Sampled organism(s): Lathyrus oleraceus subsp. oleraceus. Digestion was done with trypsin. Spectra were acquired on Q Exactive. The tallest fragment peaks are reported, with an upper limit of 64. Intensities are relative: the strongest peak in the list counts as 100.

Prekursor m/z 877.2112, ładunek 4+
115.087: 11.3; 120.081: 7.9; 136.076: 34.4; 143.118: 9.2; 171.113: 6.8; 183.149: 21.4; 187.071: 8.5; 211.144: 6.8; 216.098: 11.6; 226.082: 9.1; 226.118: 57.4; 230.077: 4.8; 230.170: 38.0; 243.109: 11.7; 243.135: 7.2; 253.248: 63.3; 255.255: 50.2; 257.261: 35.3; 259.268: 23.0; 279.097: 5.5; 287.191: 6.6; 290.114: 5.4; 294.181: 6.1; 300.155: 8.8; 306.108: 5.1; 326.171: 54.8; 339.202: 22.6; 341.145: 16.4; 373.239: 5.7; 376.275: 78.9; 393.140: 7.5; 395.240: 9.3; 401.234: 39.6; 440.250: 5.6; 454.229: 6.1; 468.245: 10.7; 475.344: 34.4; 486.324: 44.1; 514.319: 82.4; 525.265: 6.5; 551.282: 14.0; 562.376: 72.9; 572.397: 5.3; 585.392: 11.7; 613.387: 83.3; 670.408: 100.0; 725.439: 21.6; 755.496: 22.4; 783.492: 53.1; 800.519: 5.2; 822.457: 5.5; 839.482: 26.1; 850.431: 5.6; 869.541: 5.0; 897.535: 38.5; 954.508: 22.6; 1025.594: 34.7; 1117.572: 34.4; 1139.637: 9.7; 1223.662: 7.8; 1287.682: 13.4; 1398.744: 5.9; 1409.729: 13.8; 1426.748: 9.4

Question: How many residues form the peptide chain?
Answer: Residue count: 28.

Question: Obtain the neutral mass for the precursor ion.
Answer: The value is 3504.816 Da, the product of (m/z − 1.00728) and 4.

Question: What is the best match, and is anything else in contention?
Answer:
#1 [+229.1629]-GNIVGLNQNTGEPIDPQIEGIYDNYSVK[+229.1629] | 99%

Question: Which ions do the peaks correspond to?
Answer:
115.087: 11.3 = ?; 120.081: 7.9 = ?; 136.076: 34.4 = Imm-Y; 143.118: 9.2 = internal GL-CO; 171.113: 6.8 = internal GL; 183.149: 21.4 = internal PI-CO; 187.071: 8.5 = internal GE; 211.144: 6.8 = internal PI; 216.098: 11.6 = internal NT; 226.082: 9.1 = ?; 226.118: 57.4 = internal PQ; 230.077: 4.8 = internal DN; 230.170: 38.0 = whole tag; 243.109: 11.7 = internal NQ; 243.135: 7.2 = internal IE; 253.248: 63.3 = ?; 255.255: 50.2 = ?; 257.261: 35.3 = ?; 259.268: 23.0 = ?; 279.097: 5.5 = internal YD; 287.191: 6.6 = b1; 290.114: 5.4 = ?; 294.181: 6.1 = ?; 300.155: 8.8 = internal IEG; 306.108: 5.1 = ?; 326.171: 54.8 = internal PID; 339.202: 22.6 = internal PQI; 341.145: 16.4 = internal DPQ; 373.239: 5.7 = a2; 376.275: 78.9 = y1; 393.140: 7.5 = internal YDN; 395.240: 9.3 = ?; 401.234: 39.6 = b2; 440.250: 5.6 = ?; 454.229: 6.1 = internal IDPQ; 468.245: 10.7 = internal PQIE; 475.344: 34.4 = y2; 486.324: 44.1 = a3; 514.319: 82.4 = b3; 525.265: 6.5 = internal PQIEG; 551.282: 14.0 = internal PIDPQ; 562.376: 72.9 = y3; 572.397: 5.3 = ?; 585.392: 11.7 = a4; 613.387: 83.3 = b4; 670.408: 100.0 = b5; 725.439: 21.6 = y4; 755.496: 22.4 = a6; 783.492: 53.1 = b6; 800.519: 5.2 = ?; 822.457: 5.5 = y5-NH3; 839.482: 26.1 = y5; 850.431: 5.6 = ?; 869.541: 5.0 = a7; 897.535: 38.5 = b7; 954.508: 22.6 = y6; 1025.594: 34.7 = b8; 1117.572: 34.4 = y7; 1139.637: 9.7 = b9; 1223.662: 7.8 = b10-NH3; 1287.682: 13.4 = y9; 1398.744: 5.9 = a12; 1409.729: 13.8 = b12-NH3; 1426.748: 9.4 = b12